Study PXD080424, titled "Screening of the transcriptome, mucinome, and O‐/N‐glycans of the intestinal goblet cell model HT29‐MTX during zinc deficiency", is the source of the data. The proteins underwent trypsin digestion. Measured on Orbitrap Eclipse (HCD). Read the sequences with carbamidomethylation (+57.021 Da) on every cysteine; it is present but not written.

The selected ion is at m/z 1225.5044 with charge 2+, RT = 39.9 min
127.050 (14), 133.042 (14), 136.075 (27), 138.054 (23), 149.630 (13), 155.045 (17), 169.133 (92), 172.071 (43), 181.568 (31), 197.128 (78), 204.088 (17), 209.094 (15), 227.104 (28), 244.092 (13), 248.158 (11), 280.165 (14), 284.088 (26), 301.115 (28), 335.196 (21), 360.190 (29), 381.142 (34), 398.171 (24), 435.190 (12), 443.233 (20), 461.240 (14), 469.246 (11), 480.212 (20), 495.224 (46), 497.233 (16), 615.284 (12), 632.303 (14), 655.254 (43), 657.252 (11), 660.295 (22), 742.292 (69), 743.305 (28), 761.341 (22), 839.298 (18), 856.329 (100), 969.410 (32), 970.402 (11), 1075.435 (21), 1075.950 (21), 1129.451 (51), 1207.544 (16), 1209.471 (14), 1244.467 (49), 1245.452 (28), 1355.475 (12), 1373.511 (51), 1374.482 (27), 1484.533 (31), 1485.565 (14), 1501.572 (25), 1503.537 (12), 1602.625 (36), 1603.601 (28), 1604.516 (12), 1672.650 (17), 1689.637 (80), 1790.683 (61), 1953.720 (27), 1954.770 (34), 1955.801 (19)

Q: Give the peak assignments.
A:
248.158  y2 +TK
335.196  y3 +S
495.224  y4 +C
655.254  y5 +C
742.292  y6 +S
856.329  y7 +N
969.410  y8 +I
1129.451  y9 +C
1244.467  y10 +D
1373.511  y11 +E
1501.572  y12 +Q
1602.625  y13 +T
1689.637  y14 +S
1790.683  y15 +T
1075.435  y18^2 +PVY
172.071  b2 +GN
301.115  b3 +E
398.171  b4 +P
497.233  b5 +V
660.295  b6 +Y
761.341  b7 +T
1955.801  b17
839.298  y7-NH3
1484.533  y12-NH3
1672.650  y14-NH3
155.045  b2-NH3
284.088  b3-NH3
381.142  b4-NH3
480.212  b5-NH3
632.303  a6
169.133  int(PV-CO)
197.128  int(PV)
209.094  int(EP-H2O)
227.104  int(EP)
244.092  int(NE)
360.190  int(PVY)
461.240  int(PVYT)
133.042  Imm-C(cam)
136.075  Imm-Y

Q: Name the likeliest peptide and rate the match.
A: GNEPVYTSTQEDCINSCCSTK [99%]

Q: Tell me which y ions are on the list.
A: y2, y3, y4, y5, y6, y7, y8, y9, y10, y11, y12, y13, y14, y15 and y18.

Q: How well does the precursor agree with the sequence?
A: Theoretical m/z = 1225.4989, thus error = +4.5 ppm.